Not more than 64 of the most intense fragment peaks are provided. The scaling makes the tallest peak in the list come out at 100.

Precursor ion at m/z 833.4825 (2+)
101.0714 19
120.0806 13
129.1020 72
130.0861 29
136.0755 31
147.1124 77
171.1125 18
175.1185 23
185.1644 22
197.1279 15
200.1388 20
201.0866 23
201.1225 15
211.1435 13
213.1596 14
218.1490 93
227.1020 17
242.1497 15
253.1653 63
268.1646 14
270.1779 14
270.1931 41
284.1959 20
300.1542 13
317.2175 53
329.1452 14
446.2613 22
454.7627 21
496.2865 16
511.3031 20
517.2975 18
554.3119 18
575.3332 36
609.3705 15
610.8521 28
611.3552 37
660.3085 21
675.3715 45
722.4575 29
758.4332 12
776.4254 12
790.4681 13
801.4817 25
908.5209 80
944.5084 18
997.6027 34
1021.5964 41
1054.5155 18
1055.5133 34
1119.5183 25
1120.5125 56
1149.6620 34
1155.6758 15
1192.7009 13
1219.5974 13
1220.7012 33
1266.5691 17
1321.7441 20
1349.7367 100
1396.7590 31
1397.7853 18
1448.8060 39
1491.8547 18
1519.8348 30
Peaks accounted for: none
Candidate: unidentified
Measured neutral mass: 1664.950 Da

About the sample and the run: Sample conditions: organism: Homo sapiens; material: ancient dental calculus; protein fraction: insoluble (GuHCl). Proteolytic enzyme: trypsin.